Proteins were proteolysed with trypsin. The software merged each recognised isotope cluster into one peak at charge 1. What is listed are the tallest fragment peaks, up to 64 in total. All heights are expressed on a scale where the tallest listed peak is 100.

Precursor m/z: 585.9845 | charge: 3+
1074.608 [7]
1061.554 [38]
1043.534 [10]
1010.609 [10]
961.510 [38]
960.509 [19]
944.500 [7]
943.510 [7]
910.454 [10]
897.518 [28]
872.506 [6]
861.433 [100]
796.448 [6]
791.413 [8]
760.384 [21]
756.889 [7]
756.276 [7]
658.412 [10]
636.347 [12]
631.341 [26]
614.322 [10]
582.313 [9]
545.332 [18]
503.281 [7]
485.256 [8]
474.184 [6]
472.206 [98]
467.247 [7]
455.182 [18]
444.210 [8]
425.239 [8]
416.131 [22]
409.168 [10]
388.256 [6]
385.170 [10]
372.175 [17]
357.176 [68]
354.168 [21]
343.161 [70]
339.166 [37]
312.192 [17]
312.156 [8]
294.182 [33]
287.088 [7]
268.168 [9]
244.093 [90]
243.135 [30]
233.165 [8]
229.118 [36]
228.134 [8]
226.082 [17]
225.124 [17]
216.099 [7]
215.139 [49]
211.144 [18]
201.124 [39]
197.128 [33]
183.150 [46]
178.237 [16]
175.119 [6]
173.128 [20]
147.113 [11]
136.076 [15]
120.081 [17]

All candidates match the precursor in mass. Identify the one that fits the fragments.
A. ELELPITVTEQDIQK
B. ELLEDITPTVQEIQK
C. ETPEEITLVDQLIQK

The answer is ELELPITVTEQDIQK, option A.

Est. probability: 99%
Matched peaks: 861.433 [y7], 357.176 [internal QDI], 215.139 [a2], 1061.554 [y9], 294.182 [internal PIT-H2O], 243.135 [b2], 631.341 [y5], 354.168 [b3-H2O], 760.384 [y6], 960.509 [y8], 225.124 [b2-H2O], 372.175 [b3], 312.192 [internal PIT], 636.347 [y11²⁺], 147.113 [y1], 1043.534 [y9-H2O], 614.322 [y5-NH3], 582.313 [b5], 485.256 [b4], 467.247 [b4-H2O], 503.281 [y4], 388.256 [y3], 474.184 [internal TEQD], 796.448 [b7]